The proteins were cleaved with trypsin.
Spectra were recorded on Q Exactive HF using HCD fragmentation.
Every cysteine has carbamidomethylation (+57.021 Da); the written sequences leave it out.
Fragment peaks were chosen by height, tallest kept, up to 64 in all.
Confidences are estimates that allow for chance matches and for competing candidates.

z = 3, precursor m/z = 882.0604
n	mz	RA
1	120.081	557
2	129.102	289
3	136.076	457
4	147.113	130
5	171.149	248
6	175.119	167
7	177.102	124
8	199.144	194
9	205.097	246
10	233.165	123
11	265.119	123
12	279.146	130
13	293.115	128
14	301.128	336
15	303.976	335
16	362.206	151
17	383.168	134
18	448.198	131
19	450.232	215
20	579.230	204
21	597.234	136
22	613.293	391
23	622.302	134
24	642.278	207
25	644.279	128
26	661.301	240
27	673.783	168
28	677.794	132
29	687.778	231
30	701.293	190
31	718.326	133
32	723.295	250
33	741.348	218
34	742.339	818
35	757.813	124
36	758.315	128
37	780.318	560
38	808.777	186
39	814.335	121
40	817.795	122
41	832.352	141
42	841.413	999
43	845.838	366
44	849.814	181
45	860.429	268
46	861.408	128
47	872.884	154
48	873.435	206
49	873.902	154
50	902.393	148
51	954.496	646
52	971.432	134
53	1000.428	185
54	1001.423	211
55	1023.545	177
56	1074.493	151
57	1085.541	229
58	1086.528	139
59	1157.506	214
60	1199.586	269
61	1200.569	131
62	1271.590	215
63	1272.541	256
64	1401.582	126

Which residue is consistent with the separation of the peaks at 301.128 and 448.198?
Peak-to-peak difference 147.070; matches phenylalanine (F), residue mass 147.068.

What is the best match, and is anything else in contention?
YHFLHSADGEGCANMLVEYSTSR
Probability correct: 99%

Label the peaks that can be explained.
Imm-F = 120.081, Imm-Y = 136.076, y1 = 175.119, EY-CO internal = 265.119, EY internal = 293.115, b2 = 301.128, b3 = 448.198, y4 = 450.232, y5 = 613.293, b12^2 = 687.778, b13^2 = 723.295, y6 = 742.339, b14^2 = 780.318, y7 = 841.413, b15^2 = 845.838, b16^2 = 902.393, y8 = 954.496, b8 = 971.432, y9 = 1085.541, b10 = 1157.506, y10 = 1199.586

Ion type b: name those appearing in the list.
b2, b3, b8, b10, b12, b13, b14, b15 and b16.

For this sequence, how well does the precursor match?
Theoretical m/z 882.0567; mass error +4.2 ppm.

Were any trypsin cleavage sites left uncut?
It has none.

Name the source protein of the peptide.
Golgi to ER traffic protein 4 homolog (GET4, Q7L5D6), residues 164 to 186.